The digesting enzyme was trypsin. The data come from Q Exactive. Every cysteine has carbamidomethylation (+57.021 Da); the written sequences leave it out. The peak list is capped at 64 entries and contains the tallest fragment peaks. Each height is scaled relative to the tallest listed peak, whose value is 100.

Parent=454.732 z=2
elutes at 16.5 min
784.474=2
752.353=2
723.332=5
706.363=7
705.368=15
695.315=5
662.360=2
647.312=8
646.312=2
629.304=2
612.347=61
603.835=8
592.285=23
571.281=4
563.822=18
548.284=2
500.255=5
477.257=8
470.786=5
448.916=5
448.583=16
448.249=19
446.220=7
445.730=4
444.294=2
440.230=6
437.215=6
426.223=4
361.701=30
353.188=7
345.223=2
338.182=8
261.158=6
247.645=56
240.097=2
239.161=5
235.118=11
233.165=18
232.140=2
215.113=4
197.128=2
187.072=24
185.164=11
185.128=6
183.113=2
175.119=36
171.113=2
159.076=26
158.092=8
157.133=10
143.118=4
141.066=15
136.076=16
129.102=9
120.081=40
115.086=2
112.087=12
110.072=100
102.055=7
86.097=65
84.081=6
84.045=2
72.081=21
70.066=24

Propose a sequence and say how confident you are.
GELDRYR (prob. 95%)

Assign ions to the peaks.
84.045: immonium E-H2O | 86.097: immonium L/I | 102.055: immonium E | 112.087: immonium R-NH3 | 136.076: immonium Y | 158.092: y(1)-NH3 | 159.076: a(2) | 175.119: y(1) | 187.072: b(2) | 338.182: y(2) | 353.188: y(5)-NH3++ | 361.701: y(5)++ | 426.223: y(6)++ | 445.730: parent-H2O++ | 446.220: parent-NH3++ | 477.257: y(3)-NH3 | 548.284: internal LDRY | 571.281: b(5) | 592.285: y(4)-NH3 | 705.368: y(5)-NH3

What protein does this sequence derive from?
Branched-chain-amino-acid aminotransferase (ilvE, Q0RDJ5), residues 284 to 290.

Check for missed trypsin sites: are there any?
missed=1; after R5.

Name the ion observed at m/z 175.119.
It is y(1) at m/z 175.119: the last residue (R), charge 1+.

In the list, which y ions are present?
y1, y2, y5 and y6.